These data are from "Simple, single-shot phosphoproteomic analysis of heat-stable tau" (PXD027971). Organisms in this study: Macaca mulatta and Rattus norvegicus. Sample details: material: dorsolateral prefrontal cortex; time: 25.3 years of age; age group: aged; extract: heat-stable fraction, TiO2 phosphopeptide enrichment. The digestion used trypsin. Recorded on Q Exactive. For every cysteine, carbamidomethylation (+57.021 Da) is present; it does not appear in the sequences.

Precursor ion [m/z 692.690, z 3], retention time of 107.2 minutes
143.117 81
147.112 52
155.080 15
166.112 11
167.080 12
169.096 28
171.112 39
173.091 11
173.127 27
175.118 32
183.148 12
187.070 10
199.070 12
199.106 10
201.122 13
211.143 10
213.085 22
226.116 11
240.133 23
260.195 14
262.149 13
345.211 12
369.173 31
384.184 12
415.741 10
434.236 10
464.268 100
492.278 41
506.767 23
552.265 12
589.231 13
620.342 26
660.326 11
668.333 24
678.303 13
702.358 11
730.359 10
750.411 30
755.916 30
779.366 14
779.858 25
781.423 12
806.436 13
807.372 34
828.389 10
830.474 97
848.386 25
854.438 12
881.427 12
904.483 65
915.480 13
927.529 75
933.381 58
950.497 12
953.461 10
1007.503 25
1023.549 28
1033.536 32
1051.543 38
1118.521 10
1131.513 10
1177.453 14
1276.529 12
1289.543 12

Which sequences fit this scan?
AVS(+79.97)EVARPASTPPIMASAIK
Conf.: very likely

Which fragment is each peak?
  147.112 y1
  260.195 y2
  620.342 y6
  830.474 y8
  415.741 y8 2+
  927.529 y9
  464.268 y9 2+
  755.916 y15 2+
  171.112 b2
  201.122 y4-NH3 2+
  904.483 y18-H3PO4 2+
  240.133 b3-H3PO4
  369.173 b4-H3PO4
  950.497 b10-H3PO4
  1051.543 b11-H3PO4
  1131.513 b11-H2O
  143.117 a2
  169.096 int. PA
  183.148 int. PI-CO
  199.106 int. TP
  211.143 int. PI

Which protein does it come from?
SRC kinase signaling inhibitor 1 (SRCIN1, F7AKD9, Macaca mulatta), residues 1148 to 1167; the same sequence is also encoded elsewhere (other genes: 1).

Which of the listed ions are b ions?
b2.

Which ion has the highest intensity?
Assignment for m/z 464.268: y9 2+, i.e. the last 9 residues (PPIMASAIK), charge 2+.

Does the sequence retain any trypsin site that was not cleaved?
No.